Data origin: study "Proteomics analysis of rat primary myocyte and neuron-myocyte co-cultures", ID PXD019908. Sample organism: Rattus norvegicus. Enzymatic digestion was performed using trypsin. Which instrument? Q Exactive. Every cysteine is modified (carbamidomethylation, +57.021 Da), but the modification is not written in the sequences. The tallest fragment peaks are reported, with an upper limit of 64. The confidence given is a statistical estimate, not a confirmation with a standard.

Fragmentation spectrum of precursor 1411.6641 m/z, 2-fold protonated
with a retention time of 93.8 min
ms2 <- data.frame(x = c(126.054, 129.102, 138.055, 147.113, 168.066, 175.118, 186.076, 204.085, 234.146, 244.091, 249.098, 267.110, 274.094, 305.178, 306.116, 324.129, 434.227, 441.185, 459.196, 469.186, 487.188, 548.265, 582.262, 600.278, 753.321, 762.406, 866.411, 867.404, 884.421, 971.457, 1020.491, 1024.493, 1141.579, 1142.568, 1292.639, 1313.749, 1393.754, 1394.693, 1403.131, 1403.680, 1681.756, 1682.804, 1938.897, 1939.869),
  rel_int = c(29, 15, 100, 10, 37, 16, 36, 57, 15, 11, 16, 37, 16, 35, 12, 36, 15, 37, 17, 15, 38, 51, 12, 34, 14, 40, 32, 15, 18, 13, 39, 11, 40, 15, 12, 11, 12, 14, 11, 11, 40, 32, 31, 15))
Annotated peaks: y(1) +K = 147.113, y(2) +S = 234.146, y(3) +A = 305.178, y(4) +E = 434.227, y(5) +N = 548.265, y(7) +TL = 762.406, y(9) +EE = 1020.491, y(16) = 1681.756, y(19) +SAV = 1938.897, b(2) +EH = 267.110, b(3) +G = 324.129, b(4) +Y = 487.188, b(5) +L = 600.278, b(8) +GNL = 884.421, b(9) +S = 971.457, b(11) +AV = 1141.579, y(1)-H2O = 129.102, y(13)-NH3 = 1403.680, b(2)-H2O = 249.098, b(3)-H2O = 306.116, b(4)-H2O = 469.186, b(5)-H2O = 582.262, b(7)-H2O = 753.321, b(8)-H2O = 866.411, b(8)-NH3 = 867.404, b(10)-H2O = 1024.493, a(4) = 459.196, prec-NH3^2 = 1403.131, internal NE = 244.091
Interpretation: EHGYLGNLSAVSSSEGTIEETLNEASK
Conf.: almost certain
Formula: C118H188N32O48
Calculated mass: 2821.3254 Da
Bond coverage: 14 of 26
Organism: Rattus norvegicus